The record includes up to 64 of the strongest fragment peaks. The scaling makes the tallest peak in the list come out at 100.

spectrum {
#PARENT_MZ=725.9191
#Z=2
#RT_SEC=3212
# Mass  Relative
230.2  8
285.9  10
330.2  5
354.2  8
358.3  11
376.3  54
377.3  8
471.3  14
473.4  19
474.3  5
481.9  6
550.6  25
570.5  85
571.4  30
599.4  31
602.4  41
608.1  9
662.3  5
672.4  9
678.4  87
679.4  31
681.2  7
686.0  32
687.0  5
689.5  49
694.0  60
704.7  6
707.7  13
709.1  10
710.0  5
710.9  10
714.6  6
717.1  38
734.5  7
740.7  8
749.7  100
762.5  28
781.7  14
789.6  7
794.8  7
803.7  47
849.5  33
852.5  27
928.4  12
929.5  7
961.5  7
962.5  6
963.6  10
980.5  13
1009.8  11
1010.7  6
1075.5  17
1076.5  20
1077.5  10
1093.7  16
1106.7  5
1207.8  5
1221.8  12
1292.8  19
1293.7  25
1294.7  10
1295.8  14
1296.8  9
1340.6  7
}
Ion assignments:
y1 376.3
y3 602.4
y4 689.5
y5 852.5
y6 980.5
y7 1093.7
b2 358.3
b3 471.3
b4 599.4
b5 762.5
b6 849.5
b8 1075.5
y4-NH3 672.4
y6-NH3 963.6
y6-H2O 2+ 481.9
a2 330.2
a5 734.5
precursor-H2O 2+ 717.1
y1 isotope 377.3
Ranked matches:
- (tmt)-GALQYSPEK(tmt) - very high, 99%
Molecular formula: C60[13C]8H109N13[15N]2O19; Bond coverage: 6 of 8; From protein: Putative nuclease HARBI1 (HARBI1, Q96MB7); Residues: 279-287; Species: Homo sapiens; Residues whose order the peaks leave open: G1-A2, P7-E8

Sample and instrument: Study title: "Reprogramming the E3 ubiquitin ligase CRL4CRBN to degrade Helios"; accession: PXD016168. The analysed material came from Homo sapiens. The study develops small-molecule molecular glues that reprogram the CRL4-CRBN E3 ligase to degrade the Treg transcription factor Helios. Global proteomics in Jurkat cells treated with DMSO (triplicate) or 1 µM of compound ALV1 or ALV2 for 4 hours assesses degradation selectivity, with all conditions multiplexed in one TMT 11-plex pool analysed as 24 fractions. Sample details: run type: fraction series; strain: Jurkat; material: cells; health: T-cell acute lymphoblastic leukemia cell line; time: 4 hours; tmt channels: vehicle (DMSO) x3, ALV1 1 µM, ALV2 1 µM; fraction: 24. The digestion used trypsin. Recorded with CID fragmentation (instrument: Orbitrap Fusion Lumos). Expect fragment mass errors of up to 0.5 m/z.